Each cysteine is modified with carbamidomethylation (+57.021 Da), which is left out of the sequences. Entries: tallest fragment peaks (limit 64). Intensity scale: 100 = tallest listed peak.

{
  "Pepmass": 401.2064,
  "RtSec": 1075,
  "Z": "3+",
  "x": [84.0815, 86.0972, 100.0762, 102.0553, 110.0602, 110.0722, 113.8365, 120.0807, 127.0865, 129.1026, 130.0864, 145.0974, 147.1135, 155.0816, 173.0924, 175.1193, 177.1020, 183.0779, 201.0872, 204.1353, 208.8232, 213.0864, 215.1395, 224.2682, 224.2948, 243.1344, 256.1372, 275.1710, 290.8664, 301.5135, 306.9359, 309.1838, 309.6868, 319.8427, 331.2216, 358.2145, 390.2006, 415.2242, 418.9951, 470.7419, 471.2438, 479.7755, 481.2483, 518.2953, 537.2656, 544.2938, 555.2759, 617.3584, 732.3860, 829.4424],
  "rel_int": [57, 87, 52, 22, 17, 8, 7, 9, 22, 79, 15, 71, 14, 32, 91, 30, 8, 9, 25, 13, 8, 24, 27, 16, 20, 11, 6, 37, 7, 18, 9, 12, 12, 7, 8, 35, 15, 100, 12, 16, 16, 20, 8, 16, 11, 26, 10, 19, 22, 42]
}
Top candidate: ATAEPDVKDAGK
Confidence: almost certain
Mods: none
Formula: C50H84N14O20
Cleavages seen: 9 of 11
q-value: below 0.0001
Stretches of unproven order: A1-T2, A3-E4
Matched peaks: {"y1 +K": 147.1135, "y2 +G": 204.1353, "y3 +A": 275.1710, "y4 +D": 390.2006, "y5 +K": 518.2953, "y6 +V": 617.3584, "y6++": 309.1838, "y7 +D": 732.3860, "y8 +P": 829.4424, "y8++": 415.2242, "b2 +AT": 173.0924, "y1-H2O": 129.1026, "y1-NH3": 130.0864, "y9-H2O++": 470.7419, "b2-H2O": 155.0816, "a2": 145.0974, "internal AE-H2O": 183.0779, "internal AE": 201.0872, "internal PD": 213.0864, "internal PDVKD": 555.2759, "imm K-NH3": 84.0815, "imm E": 102.0553, "y9-H2O++ isotope": 471.2438}

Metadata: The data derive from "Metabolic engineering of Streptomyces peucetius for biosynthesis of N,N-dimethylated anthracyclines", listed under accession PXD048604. Sample source (organism): Streptomyces peucetius subsp. caesius. The peptides result from digestion with trypsin. Spectra were acquired by HCD fragmentation; the instrument was Q Exactive HF.